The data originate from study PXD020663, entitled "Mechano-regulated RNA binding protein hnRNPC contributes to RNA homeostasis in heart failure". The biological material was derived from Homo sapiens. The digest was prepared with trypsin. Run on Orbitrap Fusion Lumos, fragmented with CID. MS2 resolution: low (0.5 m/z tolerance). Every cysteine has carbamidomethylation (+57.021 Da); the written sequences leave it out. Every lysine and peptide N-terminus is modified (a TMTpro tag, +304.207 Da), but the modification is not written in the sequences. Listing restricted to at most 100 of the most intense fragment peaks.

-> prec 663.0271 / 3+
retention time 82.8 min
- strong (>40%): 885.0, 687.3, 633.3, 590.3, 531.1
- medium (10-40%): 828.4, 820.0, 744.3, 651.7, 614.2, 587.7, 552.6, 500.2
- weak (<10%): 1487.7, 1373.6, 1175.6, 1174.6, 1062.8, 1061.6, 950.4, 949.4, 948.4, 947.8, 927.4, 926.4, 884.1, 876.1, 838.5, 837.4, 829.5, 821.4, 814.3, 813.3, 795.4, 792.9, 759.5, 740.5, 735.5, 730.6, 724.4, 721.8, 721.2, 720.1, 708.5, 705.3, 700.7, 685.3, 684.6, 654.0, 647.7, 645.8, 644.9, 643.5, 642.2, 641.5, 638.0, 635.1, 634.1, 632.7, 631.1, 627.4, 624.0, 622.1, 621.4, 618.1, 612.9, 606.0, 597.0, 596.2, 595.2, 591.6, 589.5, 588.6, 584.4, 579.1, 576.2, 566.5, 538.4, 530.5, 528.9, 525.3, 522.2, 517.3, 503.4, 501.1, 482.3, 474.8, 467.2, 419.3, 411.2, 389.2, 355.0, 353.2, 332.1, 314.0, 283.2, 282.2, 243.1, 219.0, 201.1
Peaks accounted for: 219.0 is y2, 332.1 is y3, 500.2 is y5, 614.2 is y6, 685.3 is y7, 813.3 is y8, 926.4 is y9, 576.2 is b3, 705.3 is b4, 948.4 is b6, 1061.6 is b7, 531.1 is b7 2+, 1174.6 is b8, 587.7 is b8 2+, 651.7 is b9 2+, 1373.6 is b10, 687.3 is b10 2+, 1487.7 is b11, 744.3 is b11 2+, 792.9 is b12 2+, 828.4 is b13 2+, 885.0 is b14 2+, 314.0 is y3-H2O, 596.2 is y6-H2O, 501.1 is y5 M+1, 597.0 is y6-H2O M+1, 814.3 is y8 M+1, 927.4 is y9 M+1, 1062.8 is b7 M+1, 1175.6 is b8 M+1
Best match: GTLEDQIIQANPALEA [almost certain]
Error: +0.0 ppm; Backbone bonds with an ion: 11 of 15; Specificity: one end was not made by the enzyme